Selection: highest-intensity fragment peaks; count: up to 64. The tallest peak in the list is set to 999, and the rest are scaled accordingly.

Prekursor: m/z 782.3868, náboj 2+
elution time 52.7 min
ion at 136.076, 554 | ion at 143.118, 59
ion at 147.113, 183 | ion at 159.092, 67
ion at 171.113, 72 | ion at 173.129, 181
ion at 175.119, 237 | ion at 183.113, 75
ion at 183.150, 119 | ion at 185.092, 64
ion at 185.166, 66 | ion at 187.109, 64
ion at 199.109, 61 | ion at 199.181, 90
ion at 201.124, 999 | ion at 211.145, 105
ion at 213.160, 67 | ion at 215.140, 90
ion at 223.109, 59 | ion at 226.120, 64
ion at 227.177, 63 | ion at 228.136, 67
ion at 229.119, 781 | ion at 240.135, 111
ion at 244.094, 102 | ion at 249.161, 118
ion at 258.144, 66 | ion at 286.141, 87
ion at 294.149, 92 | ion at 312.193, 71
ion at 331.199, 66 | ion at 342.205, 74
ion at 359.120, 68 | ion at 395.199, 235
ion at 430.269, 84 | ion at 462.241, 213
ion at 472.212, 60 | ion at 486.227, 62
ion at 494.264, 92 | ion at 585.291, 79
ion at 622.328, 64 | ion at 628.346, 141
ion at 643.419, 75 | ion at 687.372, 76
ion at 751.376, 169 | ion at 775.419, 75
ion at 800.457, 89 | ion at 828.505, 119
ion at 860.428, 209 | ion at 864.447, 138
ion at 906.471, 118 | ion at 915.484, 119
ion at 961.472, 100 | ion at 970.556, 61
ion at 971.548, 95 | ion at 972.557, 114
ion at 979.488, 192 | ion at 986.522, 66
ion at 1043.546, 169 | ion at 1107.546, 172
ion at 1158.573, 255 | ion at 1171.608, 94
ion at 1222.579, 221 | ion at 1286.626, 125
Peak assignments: {"y1 +K": 147.11, "y2 +M(+15.99)": 294.15, "y3 +T": 395.20, "y4 +V": 494.26, "y5 +Q": 622.33, "y6 +E": 751.38, "y7 +L": 864.45, "y8 +D": 979.49, "y10 +GA": 1107.55, "y11 +D": 1222.58, "b2 +DL": 229.12, "b3 +L": 342.21, "b6 +DGA": 585.29, "y3-CH4SO": 331.20, "y4-CH4SO": 430.27, "y6-CH4SO": 687.37, "y7-CH4SO": 800.46, "y8-CH4SO": 915.48, "y8-H2O": 961.47, "y9-CH4SO": 986.52, "y10-CH4SO": 1043.55, "y11-CH4SO": 1158.57, "a2": 201.12, "internal-LL-CO": 199.18, "internal-LL": 227.18, "internal-QV": 228.14, "internal-DGA": 244.09, "internal-LDG": 286.14, "internal-DGAD": 359.12, "internal-DLEQ": 486.23}
Proposed peptide: DLLDGADLEQVTM(+15.99)K (0.99)
Modifications: oxidation on M13; Monoisotopic mass: 1562.7498 Da; Bonds covered: 11 of 13; Residues the ladder does not order: D1-L2, G5-A6

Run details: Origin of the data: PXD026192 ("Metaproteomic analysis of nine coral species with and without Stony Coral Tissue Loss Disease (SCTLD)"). Coral skeleton with tissue was lysed in 5% SDS by brushing and tip sonication, then reduced (DTT), alkylated (CAA) and trypsin-digested on micro S-traps; label-free bottom-up LC-MS/MS on an Orbitrap Fusion Lumos. Conditions of this sample: organism: Pseudodiploria clivosa; material: coral nubbin (tissue with skeleton). The digest was prepared with trypsin. The peptides were measured on Orbitrap Fusion Lumos.